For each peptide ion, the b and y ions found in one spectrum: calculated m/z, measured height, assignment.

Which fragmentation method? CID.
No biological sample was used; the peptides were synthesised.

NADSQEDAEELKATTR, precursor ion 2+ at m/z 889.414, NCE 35
276.167 [35] y2
301.114 [27] b3
377.214 [134] y3
388.146 [28] b4
448.251 [392] y4
474.261 [5] y8 2+
509.780 [14] y9 2+
516.205 [41] b5
567.293 [23] y10 2+
576.346 [292] y5
631.815 [34] y11 2+
645.247 [82] b6
665.792 [4] b12 2+
689.430 [368] y6
695.844 [49] y12 2+
701.310 [4] b13 2+
739.360 [999] y13 2+
760.274 [153] b7
796.874 [550] y14 2+
802.358 [11] b15 2+
818.473 [320] y7
831.312 [47] b8
832.392 [145] y15 2+
947.516 [235] y8
960.354 [62] b9
1018.553 [645] y9
1089.397 [91] b10
1133.580 [418] y10
1202.481 [109] b11
1262.622 [308] y11
1330.576 [53] b12
1390.681 [87] y12
1401.613 [106] b13
1477.713 [68] y13
1502.661 [27] b14
1592.740 [37] y14
1603.708 [19] b15

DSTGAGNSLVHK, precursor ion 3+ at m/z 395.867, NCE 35
147.113 [19] y1
192.124 [4] y3 2+
203.066 [103] b2
284.172 [77] y2
292.182 [12] y5 2+
304.114 [75] b3
349.203 [71] y6 2+
361.135 [76] b4
413.233 [72] y8 2+
441.743 [528] y9 2+
489.194 [3] b6
492.267 [999] y10 2+
496.324 [19] y4
520.244 [30] b11 2+
535.783 [293] y11 2+
583.356 [14] y5
603.237 [85] b7
690.269 [12] b8
697.399 [3] y6
754.421 [3] y7
803.353 [2] b9

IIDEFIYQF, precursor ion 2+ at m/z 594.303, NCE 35
227.175 [18] b2
294.145 [79] y2
342.202 [16] b3
457.208 [907] y3
471.245 [51] b4
570.292 [101] y4
618.313 [124] b5
717.361 [54] y5
731.397 [999] b6
846.403 [10] y6
894.461 [122] b7
961.430 [21] y7
1022.519 [275] b8

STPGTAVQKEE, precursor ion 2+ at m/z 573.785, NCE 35
189.087 [13] b2
277.103 [5] y2
286.140 [1] b3
343.161 [2] b4
405.198 [30] y3
435.738 [1] b9 2+
444.209 [5] b5
479.746 [999] y9 2+
500.259 [43] b10 2+
515.246 [9] b6
530.269 [3] y10 2+
533.257 [23] y4
614.314 [11] b7
632.325 [27] y5
703.362 [20] y6
742.373 [15] b8
804.410 [5] y7
861.431 [7] y8
870.468 [16] b9
958.484 [65] y9
999.511 [25] b10

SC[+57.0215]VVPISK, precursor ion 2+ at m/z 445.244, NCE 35
147.113 [7] y1
222.644 [1] y4 2+
234.145 [78] y2
248.070 [399] b2
272.179 [2] y5 2+
321.713 [2] y6 2+
347.138 [257] b3
347.229 [257] y3
401.728 [91] y7 2+
543.260 [426] b5
543.350 [426] y5
642.419 [999] y6
656.344 [17] b6
743.376 [12] b7
802.449 [1] y7

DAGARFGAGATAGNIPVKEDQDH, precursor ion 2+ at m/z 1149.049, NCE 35
399.162 [15] y3
471.231 [9] b5
488.236 [3] b11 2+
514.189 [22] y4
523.754 [1] b12 2+
552.265 [1] b13 2+
609.286 [1] b14 2+
618.299 [24] b6
626.302 [4] y11 2+
643.232 [27] y5
665.829 [3] b15 2+
675.321 [6] b7
712.344 [1] y13 2+
714.355 [1] b16 2+
746.358 [18] b8
763.889 [3] b17 2+
771.327 [43] y6
776.374 [4] y15 2+
803.379 [11] b9
840.403 [4] y17 2+
870.395 [7] y7
874.417 [26] b10
892.458 [41] b19 2+
913.937 [6] y18 2+
949.971 [178] b20 2+
967.448 [254] y8
975.464 [25] b11
991.988 [11] y19 2+
1014.001 [175] b21 2+
1027.506 [9] y20 2+
1046.501 [61] b12
1056.017 [50] y21 2+
1071.514 [999] b22 2+
1080.532 [361] y9
1091.535 [328] y22 2+
1103.523 [20] b13
1194.575 [7] y10
1217.566 [63] b14
1251.596 [32] y11
1322.634 [19] y12
1330.650 [366] b15
1423.681 [14] y13
1427.703 [7] b16
1494.718 [8] y14
1526.771 [87] b17
1551.740 [12] y15
1622.777 [5] y16
1654.866 [57] b18
1679.798 [29] y17
1783.909 [41] b19
1826.867 [8] y18
1898.936 [80] b20
1982.968 [1] y19